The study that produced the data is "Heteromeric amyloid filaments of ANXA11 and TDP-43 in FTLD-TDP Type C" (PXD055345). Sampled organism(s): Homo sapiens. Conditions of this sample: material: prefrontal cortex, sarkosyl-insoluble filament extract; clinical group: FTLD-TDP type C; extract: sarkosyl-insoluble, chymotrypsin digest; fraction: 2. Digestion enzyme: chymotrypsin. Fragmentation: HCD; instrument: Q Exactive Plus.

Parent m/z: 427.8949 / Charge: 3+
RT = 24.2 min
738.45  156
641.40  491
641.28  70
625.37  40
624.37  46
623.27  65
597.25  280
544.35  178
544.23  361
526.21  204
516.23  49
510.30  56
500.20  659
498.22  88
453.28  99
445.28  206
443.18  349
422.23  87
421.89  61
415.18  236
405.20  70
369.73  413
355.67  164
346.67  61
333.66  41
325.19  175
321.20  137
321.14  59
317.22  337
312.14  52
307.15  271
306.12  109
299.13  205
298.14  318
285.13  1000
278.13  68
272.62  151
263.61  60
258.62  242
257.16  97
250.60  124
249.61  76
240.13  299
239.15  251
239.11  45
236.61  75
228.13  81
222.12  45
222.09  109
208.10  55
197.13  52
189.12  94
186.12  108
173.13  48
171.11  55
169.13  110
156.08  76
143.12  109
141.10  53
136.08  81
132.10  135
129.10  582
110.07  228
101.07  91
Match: [Gln->pyro-Glu]-QGHHTPPVQKGL
Match confidence: 99%
Competing matches: none found
Bond coverage: 9 of 11 | Precursor neutral mass: 1280.663 Da | Stretches of unproven order: Q1-H3
Fragment matches:
  101.07 imm. Q
  110.07 imm. H
  132.10 y1
  171.11 y2-H2O
  189.12 y2
  222.09 b4 2+
  263.61 b5-H2O 2+
  272.62 b5 2+
  278.13 a3
  306.12 b3
  312.14 b6-H2O 2+
  317.22 y3
  321.14 b6 2+
  321.20 y6 2+
  325.19 internal PVQ
  369.73 y7 2+
  415.18 a4
  421.89 p-H2O 3+
  443.18 b4
  445.28 y4
  453.28 internal PVQK
  510.30 internal PVQKG
  516.23 a5
  526.21 b5-H2O
  544.23 b5
  544.35 y5
  623.27 b6-H2O
  624.37 y6-NH3
  641.28 b6
  641.40 y6
  738.45 y7